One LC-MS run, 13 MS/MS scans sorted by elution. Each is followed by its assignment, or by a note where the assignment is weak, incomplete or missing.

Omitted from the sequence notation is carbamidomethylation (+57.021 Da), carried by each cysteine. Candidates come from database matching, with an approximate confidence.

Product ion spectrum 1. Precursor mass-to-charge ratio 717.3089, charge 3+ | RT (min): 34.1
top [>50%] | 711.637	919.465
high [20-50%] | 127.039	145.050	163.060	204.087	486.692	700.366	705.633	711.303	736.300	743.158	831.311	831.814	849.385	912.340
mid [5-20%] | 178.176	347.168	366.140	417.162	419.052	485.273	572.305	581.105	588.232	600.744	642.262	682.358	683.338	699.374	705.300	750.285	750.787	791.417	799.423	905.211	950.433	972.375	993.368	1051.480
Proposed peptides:
- GVKES[+79.9663]SESTNTTIEDEDTK (20%)
- GVKESS[+79.9663]ESTNTTIEDEDTK (15%)
- GVKESSES[+79.9663]TNTTIEDEDTK (15%)
- GVKESSEST[+79.9663]NTTIEDEDTK (5%)
Localization is not certain.
Peak identities for the leading candidate:
  736.300 y_6
  849.385 y_7
  950.433 y_8
  1051.480 y_9
  600.744 b_11(2+)
  642.262 b_12-H2O(2+)
  711.303 prec-H2O(3+)
  711.637 prec-NH3(3+)

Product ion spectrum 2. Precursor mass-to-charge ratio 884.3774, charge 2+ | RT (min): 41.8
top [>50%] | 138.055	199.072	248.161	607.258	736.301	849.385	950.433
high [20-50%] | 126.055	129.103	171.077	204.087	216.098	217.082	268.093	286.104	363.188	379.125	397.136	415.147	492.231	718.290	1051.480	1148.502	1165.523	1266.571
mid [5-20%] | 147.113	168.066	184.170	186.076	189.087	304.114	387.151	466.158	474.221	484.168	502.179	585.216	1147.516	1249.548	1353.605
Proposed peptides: none found

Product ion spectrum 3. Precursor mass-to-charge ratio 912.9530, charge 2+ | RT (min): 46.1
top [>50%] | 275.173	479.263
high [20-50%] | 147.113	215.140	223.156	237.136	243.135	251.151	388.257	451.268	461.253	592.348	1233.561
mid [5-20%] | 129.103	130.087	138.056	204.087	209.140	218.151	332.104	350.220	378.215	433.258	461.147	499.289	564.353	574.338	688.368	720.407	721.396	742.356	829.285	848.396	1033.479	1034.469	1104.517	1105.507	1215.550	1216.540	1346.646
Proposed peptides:
- EIVHIQAGQ[+0.9840]CGN[+0.9840]QIGAK (40%)
- EIVHIQAGQ[+0.9840]CGNQ[+0.9840]IGAK (30%)
- EIVHIQ[+0.9840]AGQCGN[+0.9840]QIGAK (15%)
- EIVHIQ[+0.9840]AGQCGNQ[+0.9840]IGAK (10%)
Localization is not certain.
Peak identities for the leading candidate:
  147.113 y_1
  218.151 y_2
  275.173 y_3
  388.257 y_4
  688.368 y_7
  848.396 y_8
  1034.469 y_10
  1105.507 y_11
  1233.561 y_12
  1346.646 y_13
  742.356 y_14(2+)
  243.135 b_2
  479.263 b_4
  592.348 b_5
  720.407 b_6
  129.103 y_1-H2O
  130.087 y_1-NH3
  499.289 y_5-NH3
  1216.540 y_12-NH3
  461.253 b_4-H2O
  574.338 b_5-H2O
  215.140 a_2
  451.268 a_4
  564.353 a_5
  209.140 int. VH-CO
  223.156 int. HI-CO
  237.136 int. VH
  251.151 int. HI
  350.220 int. IVH
  461.147 int. CGN[+0.9840]Q

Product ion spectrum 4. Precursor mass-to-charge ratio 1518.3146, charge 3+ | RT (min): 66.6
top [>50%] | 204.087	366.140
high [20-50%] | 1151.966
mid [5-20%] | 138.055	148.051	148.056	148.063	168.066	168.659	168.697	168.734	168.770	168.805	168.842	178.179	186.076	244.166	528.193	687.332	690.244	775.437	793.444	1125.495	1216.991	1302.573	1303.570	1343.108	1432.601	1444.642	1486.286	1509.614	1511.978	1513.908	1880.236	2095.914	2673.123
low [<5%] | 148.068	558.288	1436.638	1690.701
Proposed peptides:
- EEKPPVLPPTEEEEEEEEEPEEEEEEEEEEEVQ[+0.9840]GEQPK isolated at M+1 (60%)
Peak identities:
  244.166 y_2
  558.288 y_5
  687.332 y_6
  1302.573 y_11
  1151.966 y_19(2+)
  1880.236 y_31(2+)
  793.444 b_7
  1125.495 b_19(2+)
  775.437 b_7-H2O
  1511.978 prec-H2O(3+)
  1303.570 y_11 isotope

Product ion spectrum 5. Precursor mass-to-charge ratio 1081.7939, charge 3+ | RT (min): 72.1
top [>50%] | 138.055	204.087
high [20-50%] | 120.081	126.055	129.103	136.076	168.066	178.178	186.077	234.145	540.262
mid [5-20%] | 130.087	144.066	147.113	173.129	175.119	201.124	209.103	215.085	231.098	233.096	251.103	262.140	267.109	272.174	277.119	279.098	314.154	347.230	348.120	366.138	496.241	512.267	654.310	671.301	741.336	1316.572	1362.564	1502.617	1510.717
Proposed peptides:
- MTVAHMWFDNQ[+0.9840]IHEADTTEDQ[+0.9840]SGTSFDK (55%)
- MTVAHMWFDN[+0.9840]QIHEADTTEDQ[+0.9840]SGTSFDK (30%)
Localization is not certain.
Peak identities for the leading candidate:
  147.113 y_1
  262.140 y_2
  496.241 y_4
  654.310 y_6
  741.336 y_7
  1502.617 y_14
  233.096 b_2
  540.262 b_5
  671.301 b_6
  1362.564 b_11
  129.103 y_1-H2O
  130.087 y_1-NH3
  215.085 b_2-H2O
  314.154 b_3-H2O
  512.267 a_5
  120.081 immonium F

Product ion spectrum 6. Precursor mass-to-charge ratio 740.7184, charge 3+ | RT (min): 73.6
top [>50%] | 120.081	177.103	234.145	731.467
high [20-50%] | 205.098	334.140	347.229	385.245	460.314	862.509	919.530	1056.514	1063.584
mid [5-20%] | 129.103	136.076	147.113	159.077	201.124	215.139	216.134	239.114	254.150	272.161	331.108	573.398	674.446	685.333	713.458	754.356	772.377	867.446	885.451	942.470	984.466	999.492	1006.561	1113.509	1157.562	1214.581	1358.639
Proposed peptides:
- FQLTHSLGGGTDSGMGTLLISK (90%)
Peak identities:
  147.113 y_1
  234.145 y_2
  347.229 y_3
  460.314 y_4
  573.398 y_5
  674.446 y_6
  731.467 y_7
  862.509 y_8
  919.530 y_9
  1006.561 y_10
  1214.581 b_12
  1358.639 b_14
  129.103 y_1-H2O
  216.134 y_2-H2O
  713.458 y_7-H2O
  159.077 int. GT
  201.124 int. SL
  215.139 int. LT
  239.114 int. TH
  254.150 int. GTL-H2O
  272.161 int. GTL
  385.245 int. GTLL
  120.081 immonium F

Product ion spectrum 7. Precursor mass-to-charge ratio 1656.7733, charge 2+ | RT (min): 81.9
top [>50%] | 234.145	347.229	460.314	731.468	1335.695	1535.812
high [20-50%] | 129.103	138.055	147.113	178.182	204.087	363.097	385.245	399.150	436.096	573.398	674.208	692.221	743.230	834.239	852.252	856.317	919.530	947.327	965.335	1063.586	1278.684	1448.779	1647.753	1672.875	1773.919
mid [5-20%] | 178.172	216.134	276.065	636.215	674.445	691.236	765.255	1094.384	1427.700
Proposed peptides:
- EAESCDCLQ[+0.9840]GFQLTHSLGGGTGSGMGTLLISK (50%)
- EAESCDCLQGFQLTHSLGGGTGSGMGTLLISK isolated at M+1 (25%)
- EAESCDCLQGFQ[+0.9840]LTHSLGGGTGSGMGTLLISK (10%)
- EAESCDCLQGFQ[+0.9840]LTHSLGGGTGSGMGTLLLSK (10%)
Peak identities for the leading candidate:
  147.113 y_1
  234.145 y_2
  347.229 y_3
  460.314 y_4
  573.398 y_5
  674.445 y_6
  731.468 y_7
  919.530 y_9
  1063.586 y_11
  1278.684 y_14
  1335.695 y_15
  1448.779 y_16
  1535.812 y_17
  1672.875 y_18
  1773.919 y_19
  692.221 b_6
  852.252 b_7
  965.335 b_8
  1094.384 b_9
  129.103 y_1-H2O
  216.134 y_2-H2O
  399.150 b_4-H2O
  674.208 b_6-H2O
  834.239 b_7-H2O
  947.327 b_8-H2O
  1647.753 prec-H2O(2+)
  276.065 int. CD
  363.097 int. SCD
  385.245 int. GTLL
  436.096 int. CDC

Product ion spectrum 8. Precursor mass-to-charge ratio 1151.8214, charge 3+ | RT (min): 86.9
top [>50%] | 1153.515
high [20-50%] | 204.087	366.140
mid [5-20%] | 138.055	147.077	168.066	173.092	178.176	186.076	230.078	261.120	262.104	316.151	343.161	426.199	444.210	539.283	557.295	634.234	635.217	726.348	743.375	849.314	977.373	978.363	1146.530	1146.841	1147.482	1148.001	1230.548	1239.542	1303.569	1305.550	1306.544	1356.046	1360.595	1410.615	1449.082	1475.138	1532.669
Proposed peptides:
- DNLTLWTSDMQ[+0.9840]GDGEEQNKEALQDVEDEN[+0.9840]Q (30%)
- DNLTLWTSDMQGDGEEQ[+0.9840]NKEALQDVEDEN[+0.9840]Q (15%)
- DNLTLWTSDMQ[+0.9840]GDGEEQNKEALQ[+0.9840]DVEDENQ (10%)
- DNLTLWTSDMQ[+0.9840]GDGEEQN[+0.9840]KEALQDVEDENQ (5%)
Localization is not certain.
Peak identities for the leading candidate:
  147.077 y_1
  262.104 y_2
  635.217 y_5
  849.314 y_7
  977.373 y_8
  1532.669 y_13
  1356.046 y_24(2+)
  1449.082 y_25(2+)
  230.078 b_2
  343.161 b_3
  444.210 b_4
  557.295 b_5
  743.375 b_6
  1360.595 b_24(2+)
  426.199 b_4-H2O
  539.283 b_5-H2O
  726.348 b_6-NH3

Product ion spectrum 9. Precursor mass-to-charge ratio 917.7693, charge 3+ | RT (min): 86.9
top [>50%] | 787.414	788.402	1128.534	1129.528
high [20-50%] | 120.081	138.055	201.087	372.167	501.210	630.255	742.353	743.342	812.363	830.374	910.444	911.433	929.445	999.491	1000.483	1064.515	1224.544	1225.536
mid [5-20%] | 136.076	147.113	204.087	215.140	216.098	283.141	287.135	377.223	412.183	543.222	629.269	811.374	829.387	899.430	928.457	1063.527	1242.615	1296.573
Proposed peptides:
- AYHEQLSVAEITNACFEPANQ[+0.9840]MVK (60%)
- AYHEQLSVAEITNACFEPAN[+0.9840]QMVK (35%)
Localization is not certain.
Peak identities for the leading candidate:
  147.113 y_1
  377.223 y_3
  788.402 y_7
  1064.515 y_9
  1224.544 y_10
  372.167 b_3
  501.210 b_4
  629.269 b_5
  742.353 b_6
  829.387 b_7
  928.457 b_8
  999.491 b_9
  1128.534 b_10
  899.430 y_8-H2O
  811.374 b_7-H2O
  910.444 b_8-H2O
  911.433 b_8-NH3
  201.087 int. AE
  215.140 int. IT
  216.098 int. TN
  283.141 int. PAN
  287.135 int. TNA
  412.183 int. EPAN
  543.222 int. PANQ[+0.9840]M
  120.081 immonium F
  136.076 immonium Y
  1129.528 b_10 isotope

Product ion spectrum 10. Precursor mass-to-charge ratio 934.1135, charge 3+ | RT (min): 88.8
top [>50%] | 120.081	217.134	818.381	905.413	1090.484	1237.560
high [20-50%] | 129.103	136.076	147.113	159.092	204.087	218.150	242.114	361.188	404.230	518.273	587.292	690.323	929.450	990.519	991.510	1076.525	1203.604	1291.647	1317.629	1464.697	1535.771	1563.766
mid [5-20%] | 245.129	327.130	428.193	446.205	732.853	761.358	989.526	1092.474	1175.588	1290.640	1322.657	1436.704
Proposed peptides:
- SGPFGQIFRPDN[+0.9840]FVFGQSGAGN[+0.9840]NWAK (65%)
- SGPFGQ[+0.9840]IFRPDNFVFGQSGAGN[+0.9840]NWAK (20%)
- SGPFGQIFRPDN[+0.9840]FVFGQSGAGNN[+0.9840]WAK (10%)
Localization is not certain.
Peak identities for the leading candidate:
  147.113 y_1
  218.150 y_2
  404.230 y_3
  518.273 y_4
  690.323 y_6
  761.358 y_7
  818.381 y_8
  905.413 y_9
  1090.484 y_11
  1237.560 y_12
  242.114 b_3
  446.205 b_5
  990.519 b_9
  1317.629 b_12
  1464.697 b_13
  732.853 b_13(2+)
  1563.766 b_14
  129.103 y_1-H2O
  428.193 b_5-H2O
  1436.704 a_13
  1535.771 a_14
  217.134 int. PF-CO
  245.129 int. PF
  120.081 immonium F
  159.092 immonium W

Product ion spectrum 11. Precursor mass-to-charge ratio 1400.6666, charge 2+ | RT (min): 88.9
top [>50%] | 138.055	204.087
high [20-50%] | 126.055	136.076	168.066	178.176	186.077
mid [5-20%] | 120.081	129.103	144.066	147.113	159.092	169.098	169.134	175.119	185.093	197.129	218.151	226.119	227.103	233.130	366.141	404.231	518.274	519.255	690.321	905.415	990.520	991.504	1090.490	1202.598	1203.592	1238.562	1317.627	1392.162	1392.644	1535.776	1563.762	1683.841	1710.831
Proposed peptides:
- SGPFGQIFRPDN[+0.9840]FVFGQSGAGN[+0.9840]NWAK (30%)
- SGPFGQIFRPDN[+0.9840]FVFGQSGAGNN[+0.9840]WAK (30%)
- SGPFGQ[+0.9840]IFRPDNFVFGQSGAGN[+0.9840]NWAK (15%)
- SGPFGQ[+0.9840]IFRPDNFVFGQSGAGNN[+0.9840]WAK (10%)
Localization is not certain.
Peak identities for the leading candidate:
  147.113 y_1
  218.151 y_2
  404.231 y_3
  518.274 y_4
  690.321 y_6
  905.415 y_9
  1090.490 y_11
  990.520 b_9
  1202.598 b_11
  1317.627 b_12
  1563.762 b_14
  1710.831 b_15
  129.103 y_1-H2O
  1535.776 a_14
  1392.162 prec-NH3(2+)
  120.081 immonium F
  159.092 immonium W
  1203.592 b_11 isotope

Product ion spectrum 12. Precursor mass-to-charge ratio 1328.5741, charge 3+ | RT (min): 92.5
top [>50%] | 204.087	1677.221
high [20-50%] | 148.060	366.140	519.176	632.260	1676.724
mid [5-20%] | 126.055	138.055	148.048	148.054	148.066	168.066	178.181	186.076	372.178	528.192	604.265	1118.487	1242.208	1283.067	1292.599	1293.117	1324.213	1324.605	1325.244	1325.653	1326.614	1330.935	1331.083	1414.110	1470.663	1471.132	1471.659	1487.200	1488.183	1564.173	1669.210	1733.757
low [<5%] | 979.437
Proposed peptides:
- CVEELPEWNFDGSSTFQSEGSN[+0.9840]SN[+0.9840]M[+15.9949]YLHPVAMFR (25%)
- CVEELPEWNFDGSSTFQSEGSN[+0.9840]SN[+0.9840]MYLHPVAM[+15.9949]FR (15%)
- CVEELPEWNFDGSSTFQ[+0.9840]SEGSNSN[+0.9840]MYLHPVAM[+15.9949]FR (5%)
Localization is not certain.
Peak identities for the leading candidate:
  979.437 y_17(2+)
  1283.067 y_23(2+)
  1414.110 y_25(2+)
  1471.132 y_26(2+)
  1564.173 y_27(2+)
  1677.221 y_29(2+)
  1733.757 y_30(2+)
  1242.208 y_32(3+)
  372.178 int. EEL

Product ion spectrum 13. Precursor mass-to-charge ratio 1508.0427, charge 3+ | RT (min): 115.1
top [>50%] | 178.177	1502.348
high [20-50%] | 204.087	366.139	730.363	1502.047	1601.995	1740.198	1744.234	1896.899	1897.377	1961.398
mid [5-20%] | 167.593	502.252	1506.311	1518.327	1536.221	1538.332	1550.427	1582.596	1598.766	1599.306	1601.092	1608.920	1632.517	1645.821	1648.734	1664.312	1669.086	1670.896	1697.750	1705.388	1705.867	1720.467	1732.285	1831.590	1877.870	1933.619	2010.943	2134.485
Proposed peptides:
- VSDTVVEPYNATLSVHQ[+0.9840]LVENTDETYSIDN[+0.9840]EALYDICFR (10%)
- VSDTVVEPYNATLSVHQ[+0.9840]LVEN[+0.9840]TDETYSIDNEALYDICFR (10%)
- VSDTVVEPYN[+0.9840]ATLSVHQ[+0.9840]LVENTDETYSIDNEALYDICFR (10%)
- VSDTVVEPYNATLSVHQLVEN[+0.9840]TDETYSIDN[+0.9840]EALYDICFR (10%)
Localization is not certain.
Peak identities for the leading candidate:
  1896.899 y_32(2+)
  1961.398 y_33(2+)
  2010.943 y_34(2+)
  502.252 b_5
  730.363 b_7
  1502.047 prec-H2O(3+)
  1502.348 prec-NH3(3+)

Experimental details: Experimental condition: organism: Mus musculus; material: brain; treatment: sialidase. Proteolysis was carried out with trypsin. Instrument: Orbitrap Fusion Lumos (fragmentation by HCD).